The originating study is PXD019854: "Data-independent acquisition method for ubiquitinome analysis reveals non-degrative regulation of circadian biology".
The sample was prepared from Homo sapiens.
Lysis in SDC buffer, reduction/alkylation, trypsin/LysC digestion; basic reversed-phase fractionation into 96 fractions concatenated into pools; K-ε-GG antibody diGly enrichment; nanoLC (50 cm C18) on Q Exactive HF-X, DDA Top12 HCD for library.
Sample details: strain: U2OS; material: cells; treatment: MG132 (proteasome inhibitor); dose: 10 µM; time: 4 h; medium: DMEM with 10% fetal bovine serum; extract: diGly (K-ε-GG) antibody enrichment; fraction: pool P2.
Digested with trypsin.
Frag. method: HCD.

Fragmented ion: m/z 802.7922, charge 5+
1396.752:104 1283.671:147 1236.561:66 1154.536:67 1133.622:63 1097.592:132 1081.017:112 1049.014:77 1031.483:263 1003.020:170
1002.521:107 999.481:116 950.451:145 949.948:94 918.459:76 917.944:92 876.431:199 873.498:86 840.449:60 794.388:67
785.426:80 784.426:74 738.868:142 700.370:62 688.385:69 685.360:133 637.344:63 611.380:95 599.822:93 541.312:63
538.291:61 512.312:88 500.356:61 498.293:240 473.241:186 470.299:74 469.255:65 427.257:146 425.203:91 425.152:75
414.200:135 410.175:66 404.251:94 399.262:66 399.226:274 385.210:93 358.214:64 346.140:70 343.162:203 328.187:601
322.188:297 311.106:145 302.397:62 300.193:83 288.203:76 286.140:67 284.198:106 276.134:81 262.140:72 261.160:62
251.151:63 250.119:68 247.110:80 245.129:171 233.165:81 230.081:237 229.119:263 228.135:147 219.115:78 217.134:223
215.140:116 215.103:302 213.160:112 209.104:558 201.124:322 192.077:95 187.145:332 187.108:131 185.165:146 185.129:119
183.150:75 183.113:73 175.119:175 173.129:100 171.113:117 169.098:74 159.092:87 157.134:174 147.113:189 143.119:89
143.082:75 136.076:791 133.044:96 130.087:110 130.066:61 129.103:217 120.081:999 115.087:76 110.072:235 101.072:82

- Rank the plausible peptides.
  VDIVAINDPFIDLNYM(ox)VYM(ox)FQYDSTHGKFHGTVK
P(correct): 98%

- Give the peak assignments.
  120.081 imm. F; 136.076 imm. Y; 328.187 b3; 215.103 b2; 399.226 internal DIVA; 1031.483 y17++; 498.293 b5; 110.072 imm. H; 129.103 y1-H2O; 343.162 internal IND; 876.431 y15++; 147.113 y1; 473.241 internal DPFI; 427.257 b4; 950.451 y16++ isotope; 738.868 y13++; 414.200 internal AIND; 187.108 a2; 999.481 y17-CH4SO++; 1081.017 y18++; 130.087 y1-NH3; 284.198 internal IVA; 611.380 b6; 949.948 y16++; 404.251 y4; 599.822 y11++; 917.944 y16-CH4SO++; 873.498 y8; 300.193 a3; 101.072 imm. Q; 1049.014 y18-CH4SO++; 425.152 internal NYM(ox); 470.299 a5; 688.385 y6; 1154.536 y19++; 794.388 y14-NH3++; 399.262 a4; 410.175 internal YM(ox)V; 358.214 internal PFI; 541.312 y5; 700.370 internal PFIDLN; 840.449 b8

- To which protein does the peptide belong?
  Glyceraldehyde-3-phosphate dehydrogenase (GAPDH, P04406), residues 28 to 61.

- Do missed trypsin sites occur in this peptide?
  It contains 1, located after K28.

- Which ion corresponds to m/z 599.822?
  The peak at m/z 599.822 is y11++: the last 11 residues (STHGKFHGTVK), charge 2+.

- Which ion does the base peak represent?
  Peak at m/z 120.081, assigned imm. F: the immonium ion of phenylalanine.